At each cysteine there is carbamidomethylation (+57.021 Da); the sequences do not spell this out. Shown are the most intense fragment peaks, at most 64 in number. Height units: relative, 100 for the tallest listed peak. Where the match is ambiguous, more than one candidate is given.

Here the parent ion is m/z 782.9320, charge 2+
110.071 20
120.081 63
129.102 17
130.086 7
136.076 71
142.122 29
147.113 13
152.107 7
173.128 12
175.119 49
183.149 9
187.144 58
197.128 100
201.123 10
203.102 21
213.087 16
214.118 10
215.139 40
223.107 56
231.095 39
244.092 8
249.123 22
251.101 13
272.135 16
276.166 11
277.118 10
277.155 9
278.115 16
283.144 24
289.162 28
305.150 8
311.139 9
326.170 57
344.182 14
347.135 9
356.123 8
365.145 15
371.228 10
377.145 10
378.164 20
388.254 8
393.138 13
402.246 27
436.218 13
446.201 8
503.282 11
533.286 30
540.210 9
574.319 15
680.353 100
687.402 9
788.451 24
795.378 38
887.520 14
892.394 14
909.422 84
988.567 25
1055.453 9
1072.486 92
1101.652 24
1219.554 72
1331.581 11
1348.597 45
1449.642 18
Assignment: SYGGVLTVTLADQLK - 0.99
Modifications: none
Formula: C70H117N17O23
Calculated monoisotopic mass: 1563.8508 Da
What each peak is: [(129.102, "y(1)-H2O"), (130.086, "y(1)-NH3"), (136.076, "Y immonium"), (147.113, "y(1)"), (223.107, "a(2)"), (251.101, "b(2)"), (347.135, "b(4)-H2O"), (365.145, "b(4)"), (371.228, "y(3)-NH3"), (388.254, "y(3)"), (446.201, "b(5)-H2O"), (503.282, "y(4)"), (574.319, "y(5)"), (687.402, "y(6)"), (788.451, "y(7)"), (887.520, "y(8)"), (988.567, "y(9)"), (1101.652, "y(10)")]

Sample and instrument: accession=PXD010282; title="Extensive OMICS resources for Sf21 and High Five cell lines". The study covers Spodoptera frugiperda and Trichoplusia ni. Proteins were digested with trypsin. Processing: isotope clusters collapsed and converted to charge 1; other peaks left as measured.